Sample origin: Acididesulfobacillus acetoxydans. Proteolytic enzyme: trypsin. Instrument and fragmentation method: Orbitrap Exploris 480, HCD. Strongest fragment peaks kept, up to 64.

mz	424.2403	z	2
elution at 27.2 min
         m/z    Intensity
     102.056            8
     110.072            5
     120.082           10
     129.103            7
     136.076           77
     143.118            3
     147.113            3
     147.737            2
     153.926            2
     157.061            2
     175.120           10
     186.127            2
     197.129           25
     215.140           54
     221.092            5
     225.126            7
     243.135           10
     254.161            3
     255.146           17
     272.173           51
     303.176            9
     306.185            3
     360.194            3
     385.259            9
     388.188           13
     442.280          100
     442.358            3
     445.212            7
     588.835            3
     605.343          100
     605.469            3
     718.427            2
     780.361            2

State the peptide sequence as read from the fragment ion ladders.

Precursor at m/z 424.2403 and 2+, hence neutral mass 846.466 Da.

y ladder, starting at 19.018 for water plus a proton, read from the C-terminus:
y1 175.120: +156.102 = R
y2 272.173: +97.053 = P
y3 385.259: +113.086 = L/I
y4 442.280: +57.021 = G
y5 605.343: +163.063 = Y
y6 718.427: +113.084 = L/I
Last y ion to MH+: 129.05 = E

Peptide: ELYGIPR | calculated mass: 846.460 Da. The mass differences alone cannot distinguish L from I.

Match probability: 0.99
Ion assignments:
mz,ion
442.280,y4
605.343,y5
136.076,Imm-Y
215.140,a2
272.173,y2
255.146,y2-NH3
388.188,b3-H2O
243.135,b2
175.120,y1
385.259,y3
303.176,y5^2
102.056,a1
225.126,b2-H2O
445.212,b4-H2O
221.092,int. YG
254.161,y2-H2O
718.427,y6